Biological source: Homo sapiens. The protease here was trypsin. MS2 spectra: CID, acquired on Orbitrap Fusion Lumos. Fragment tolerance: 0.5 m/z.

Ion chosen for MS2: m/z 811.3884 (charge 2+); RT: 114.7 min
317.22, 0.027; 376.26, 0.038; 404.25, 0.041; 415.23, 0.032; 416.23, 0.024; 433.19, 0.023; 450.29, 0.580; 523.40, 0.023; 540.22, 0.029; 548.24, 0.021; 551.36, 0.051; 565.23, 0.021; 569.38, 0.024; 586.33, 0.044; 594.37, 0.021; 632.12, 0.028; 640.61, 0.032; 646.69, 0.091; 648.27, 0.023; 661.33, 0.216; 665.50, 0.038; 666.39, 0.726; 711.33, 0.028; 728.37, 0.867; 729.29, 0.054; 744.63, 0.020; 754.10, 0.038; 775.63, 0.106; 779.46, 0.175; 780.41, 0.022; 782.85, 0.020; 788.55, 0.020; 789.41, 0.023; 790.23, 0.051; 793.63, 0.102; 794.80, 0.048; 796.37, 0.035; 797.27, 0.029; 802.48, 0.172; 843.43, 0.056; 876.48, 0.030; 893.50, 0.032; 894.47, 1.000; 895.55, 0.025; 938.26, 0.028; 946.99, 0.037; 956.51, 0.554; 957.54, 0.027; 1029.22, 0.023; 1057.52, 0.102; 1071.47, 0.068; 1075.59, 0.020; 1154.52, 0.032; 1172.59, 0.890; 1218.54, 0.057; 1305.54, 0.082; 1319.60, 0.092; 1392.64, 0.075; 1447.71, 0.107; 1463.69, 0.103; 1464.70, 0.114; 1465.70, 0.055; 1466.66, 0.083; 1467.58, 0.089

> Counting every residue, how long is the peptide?
11 residues.

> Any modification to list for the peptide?
Yes, it bears a TMT 6/10/11-plex tag on the N-terminus.

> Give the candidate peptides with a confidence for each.
1) (tmt)-SSFDLDYDFQR (99%)

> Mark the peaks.
ion	m/z
b1	317.22
a2	376.26
b2	404.25
y3-NH3	433.19
y3	450.29
a3	523.40
y4-NH3	548.24
b3	551.36
y4	565.23
b4-H2O	648.27
b4	666.39
y5-NH3	711.33
y5	728.37
y5+i	729.29
b5	779.46
b5+i	780.41
prec-H2O(2+)	802.48
y6	843.43
b6-H2O	876.48
b6	894.47
b6+i	895.55
y7	956.51
y7+i	957.54
b7	1057.52
y8	1071.47
b8-H2O	1154.52
b8	1172.59
y9	1218.54
y10	1305.54
b9	1319.60
b10	1447.71

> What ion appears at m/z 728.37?
At m/z 728.37: y5, corresponding to the last 5 residues (YDFQR), charge 1+.

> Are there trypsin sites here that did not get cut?
None.

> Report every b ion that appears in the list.
b1, b2, b3, b4, b5, b6, b7, b8, b9 and b10.